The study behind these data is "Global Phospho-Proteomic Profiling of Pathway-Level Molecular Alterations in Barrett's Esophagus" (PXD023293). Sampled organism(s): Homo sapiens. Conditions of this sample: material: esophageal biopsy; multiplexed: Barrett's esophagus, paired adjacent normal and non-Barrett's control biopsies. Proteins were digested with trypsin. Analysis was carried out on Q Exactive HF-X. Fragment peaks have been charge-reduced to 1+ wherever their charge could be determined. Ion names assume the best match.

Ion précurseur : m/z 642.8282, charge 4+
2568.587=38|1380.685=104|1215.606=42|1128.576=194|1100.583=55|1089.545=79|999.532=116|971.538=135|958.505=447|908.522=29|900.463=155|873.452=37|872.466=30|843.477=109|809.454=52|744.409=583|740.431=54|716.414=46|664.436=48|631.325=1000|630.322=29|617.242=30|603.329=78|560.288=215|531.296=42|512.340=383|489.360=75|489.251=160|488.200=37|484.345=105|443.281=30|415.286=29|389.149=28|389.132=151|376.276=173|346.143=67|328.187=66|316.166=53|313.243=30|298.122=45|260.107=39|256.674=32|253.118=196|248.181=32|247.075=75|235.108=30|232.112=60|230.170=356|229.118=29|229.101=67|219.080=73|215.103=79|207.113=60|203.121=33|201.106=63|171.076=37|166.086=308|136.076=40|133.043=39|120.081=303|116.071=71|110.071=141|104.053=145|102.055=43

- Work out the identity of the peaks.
  166.086 = y1 +F, 253.118 = y2 +S, 1380.685 = y10, 489.251 = b3 +(tmt)-SGD, 560.288 = b4 +A, 631.325 = b5 +A, 744.409 = b6 +I, 843.477 = b7 +V, 958.505 = b8 +D, 1089.545 = b9 +M, 235.108 = y2-18, 603.329 = a5, 716.414 = a6, 201.106 = PM-28 internal, 215.103 = VD internal, 219.080 = DM-28 internal, 229.101 = PM internal, 229.118 = VE internal, 232.112 = C(cam)V-28 internal, 247.075 = DM internal, 260.107 = C(cam)V internal, 328.187 = IVD internal, 346.143 = VDM internal, 389.132 = PMC(cam) internal, 389.149 = C(cam)VE internal, 415.286 = GK(tmt) internal, 488.200 = PMC(cam)V internal, 512.340 = PGK(tmt) internal, 617.242 = PMC(cam)VE internal, 740.431 = PGK(tmt)PM internal, 900.463 = PGK(tmt)PMC(cam) internal, 102.055 = Imm-E, 104.053 = Imm-M, 120.081 = Imm-F, 133.043 = Imm-C(cam), 230.170 = intact tag

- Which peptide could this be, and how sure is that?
  (tmt)-SGDAAIVDMVPGK(tmt)PMC(cam)VESF
Conf.: high